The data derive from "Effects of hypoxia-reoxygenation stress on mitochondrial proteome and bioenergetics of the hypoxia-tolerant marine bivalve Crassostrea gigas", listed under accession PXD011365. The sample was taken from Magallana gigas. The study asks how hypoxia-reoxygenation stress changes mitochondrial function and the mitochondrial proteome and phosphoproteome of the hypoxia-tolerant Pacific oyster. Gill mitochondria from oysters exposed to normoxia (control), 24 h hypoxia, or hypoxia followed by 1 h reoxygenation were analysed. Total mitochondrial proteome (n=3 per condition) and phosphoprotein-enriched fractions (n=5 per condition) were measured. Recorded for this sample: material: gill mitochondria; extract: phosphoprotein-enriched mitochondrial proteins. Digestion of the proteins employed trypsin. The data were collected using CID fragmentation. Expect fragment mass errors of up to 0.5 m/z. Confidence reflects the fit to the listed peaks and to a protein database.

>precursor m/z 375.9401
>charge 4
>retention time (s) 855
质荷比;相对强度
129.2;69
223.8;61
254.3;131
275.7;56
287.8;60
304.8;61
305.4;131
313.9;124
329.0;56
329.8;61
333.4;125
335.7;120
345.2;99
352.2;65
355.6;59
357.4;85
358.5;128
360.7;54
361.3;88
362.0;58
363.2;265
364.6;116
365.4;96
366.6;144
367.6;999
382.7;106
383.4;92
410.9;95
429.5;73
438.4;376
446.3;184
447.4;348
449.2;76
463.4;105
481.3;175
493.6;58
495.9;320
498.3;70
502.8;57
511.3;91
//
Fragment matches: 129.2 [a1] | 223.8 [y3^2] | 254.3 [b2] | 287.8 [y4^2] | 313.9 [b5^2] | 345.2 [y5^2] | 383.4 [b3] | 438.4 [y6^2] | 446.3 [y3] | 495.9 [y7^2] | 511.3 [b4]
Possible identities:
  RPEKDWDKPC[Propionamide]R 0.70
Observed mass: 1499.731 Da